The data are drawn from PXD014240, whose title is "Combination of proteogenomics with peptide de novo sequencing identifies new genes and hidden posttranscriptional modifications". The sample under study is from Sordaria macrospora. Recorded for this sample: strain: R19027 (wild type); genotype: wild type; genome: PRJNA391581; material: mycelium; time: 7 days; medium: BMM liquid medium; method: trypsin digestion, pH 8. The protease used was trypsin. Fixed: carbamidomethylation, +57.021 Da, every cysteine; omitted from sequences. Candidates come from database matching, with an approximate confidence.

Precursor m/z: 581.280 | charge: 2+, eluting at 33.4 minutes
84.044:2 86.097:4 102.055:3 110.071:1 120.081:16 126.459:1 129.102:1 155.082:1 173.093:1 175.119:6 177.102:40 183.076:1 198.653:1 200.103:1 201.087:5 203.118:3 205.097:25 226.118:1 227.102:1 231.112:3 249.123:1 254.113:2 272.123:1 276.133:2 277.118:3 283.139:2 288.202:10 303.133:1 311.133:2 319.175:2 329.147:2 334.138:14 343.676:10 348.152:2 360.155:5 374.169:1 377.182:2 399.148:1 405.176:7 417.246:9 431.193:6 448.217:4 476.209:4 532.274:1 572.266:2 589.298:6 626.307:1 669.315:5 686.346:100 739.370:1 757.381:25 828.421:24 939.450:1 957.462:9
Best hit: GFEAAPGDELR, 99%
Modifications: none | Formula: C50H76N14O18 | Theoretical neutral mass: 1160.5462 Da | Cleavages seen: 9 of 10 | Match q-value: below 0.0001 | Residues whose order the peaks leave open: G1-F2
Fragment assignments: y1 +R (175.119) | y2 +L (288.202) | y3 +E (417.246) | y4 +D (532.274) | y5 +G (589.298) | y6 +P (686.346) | y6^2 (343.676) | y7 +A (757.381) | y8 +A (828.421) | y9 +E (957.462) | b2 +GF (205.097) | b3 +E (334.138) | b4 +A (405.176) | b5 +A (476.209) | y6-NH3 (669.315) | y7-H2O (739.370) | y9-H2O (939.450) | a2 (177.102) | a4 (377.182) | a5 (448.217) | internal PG (155.082) | internal EA-CO (173.093) | internal EA-H2O (183.076) | internal EA (201.087) | internal APG (226.118) | internal FE-CO (249.123) | internal EAA-H2O (254.113) | internal EAA (272.123) | internal FE (277.118) | internal FEA (348.152) | internal PGDE (399.148) | immonium E-H2O (84.044) | immonium L/I (86.097) | immonium E (102.055) | immonium F (120.081)